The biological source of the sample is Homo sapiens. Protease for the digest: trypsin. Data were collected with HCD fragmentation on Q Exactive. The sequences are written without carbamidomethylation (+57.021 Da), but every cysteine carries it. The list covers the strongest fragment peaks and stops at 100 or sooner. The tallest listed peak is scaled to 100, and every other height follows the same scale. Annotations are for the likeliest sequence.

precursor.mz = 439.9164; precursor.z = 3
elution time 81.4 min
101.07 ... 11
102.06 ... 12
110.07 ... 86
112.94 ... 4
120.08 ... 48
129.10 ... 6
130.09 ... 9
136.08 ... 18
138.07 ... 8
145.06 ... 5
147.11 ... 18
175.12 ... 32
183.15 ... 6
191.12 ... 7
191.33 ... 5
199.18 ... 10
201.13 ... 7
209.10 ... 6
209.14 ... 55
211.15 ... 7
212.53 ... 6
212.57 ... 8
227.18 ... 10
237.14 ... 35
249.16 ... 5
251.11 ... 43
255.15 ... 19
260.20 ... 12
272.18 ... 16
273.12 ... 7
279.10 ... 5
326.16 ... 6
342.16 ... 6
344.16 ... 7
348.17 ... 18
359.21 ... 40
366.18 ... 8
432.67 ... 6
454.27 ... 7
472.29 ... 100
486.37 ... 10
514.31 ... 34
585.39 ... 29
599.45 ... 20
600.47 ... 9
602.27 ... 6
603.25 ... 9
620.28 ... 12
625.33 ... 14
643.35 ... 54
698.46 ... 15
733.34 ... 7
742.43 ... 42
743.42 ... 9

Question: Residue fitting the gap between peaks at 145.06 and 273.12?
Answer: A residue mass of 128.06, that of glutamine (Q), matches the observed gap of 128.06.

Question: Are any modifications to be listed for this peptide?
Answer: No, none.

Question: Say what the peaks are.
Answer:
175.12,y1 +R
272.18,y2 +P
359.21,y3 +S
472.29,y4 +L
585.39,y5 +I
698.46,y6 +L
145.06,b2 +SG
273.12,b3 +Q
344.16,b4 +A
620.28,b6 +FE
733.34,b7 +L
255.15,y2-NH3
454.27,y4-H2O
514.31,y9-H2O(2+)
602.27,b6-H2O
603.25,b6-NH3
101.07,Imm-Q
102.06,Imm-E
120.08,Imm-F

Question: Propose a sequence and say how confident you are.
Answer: SGQAFELILSPR [very strong]

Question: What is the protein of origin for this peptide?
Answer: Stathmin (STMN1, P16949), residues 16 to 27.

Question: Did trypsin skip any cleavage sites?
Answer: Count: 0.

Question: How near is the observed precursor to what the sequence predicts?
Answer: Theory gives m/z 439.9102; the error is then +14.0 ppm.

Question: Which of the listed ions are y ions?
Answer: y1, y2, y3, y4, y5 and y6.